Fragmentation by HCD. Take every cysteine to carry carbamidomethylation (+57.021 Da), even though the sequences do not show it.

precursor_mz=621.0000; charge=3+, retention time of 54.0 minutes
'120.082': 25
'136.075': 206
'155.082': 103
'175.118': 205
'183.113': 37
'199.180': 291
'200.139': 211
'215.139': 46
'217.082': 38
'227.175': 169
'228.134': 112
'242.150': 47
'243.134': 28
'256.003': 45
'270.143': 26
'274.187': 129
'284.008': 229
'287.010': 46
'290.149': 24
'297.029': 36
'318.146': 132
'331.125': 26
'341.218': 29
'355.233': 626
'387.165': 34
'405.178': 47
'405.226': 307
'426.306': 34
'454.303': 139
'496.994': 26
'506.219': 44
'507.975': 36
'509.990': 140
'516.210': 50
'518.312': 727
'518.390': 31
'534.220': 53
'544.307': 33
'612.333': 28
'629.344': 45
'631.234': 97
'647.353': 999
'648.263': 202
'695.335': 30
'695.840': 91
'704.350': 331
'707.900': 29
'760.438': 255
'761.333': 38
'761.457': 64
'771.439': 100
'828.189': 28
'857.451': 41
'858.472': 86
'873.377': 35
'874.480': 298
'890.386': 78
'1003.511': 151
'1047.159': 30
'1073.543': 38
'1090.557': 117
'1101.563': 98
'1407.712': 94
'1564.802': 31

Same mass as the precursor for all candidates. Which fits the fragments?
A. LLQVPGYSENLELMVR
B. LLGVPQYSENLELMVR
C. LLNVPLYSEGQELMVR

The answer is A.

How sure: very strong, 99%
Matched peaks:
175.118  y1 +R
274.187  y2 +V
405.226  y3 +M
518.312  y4 +L
647.353  y5 +E
760.438  y6 +L
874.480  y7 +N
1090.557  y9 +SE
704.350  y12++ +PGY
227.175  b2 +LL
355.233  b3 +Q
454.303  b4 +V
771.439  b7 +PGY
858.472  b8 +S
1101.563  b10 +EN
629.344  y5-H2O
857.451  y7-NH3
695.840  y12-NH3++
199.180  a2
426.306  a4
155.082  int PG
200.139  int QV-CO
215.139  int LE-CO
217.082  int SE
228.134  int QV
242.150  int LQ
243.134  int LE
318.146  int PGY
331.125  int SEN
341.218  int LQV
405.178  int PGYS
534.220  int PGYSE
648.263  int PGYSEN
136.075  imm Y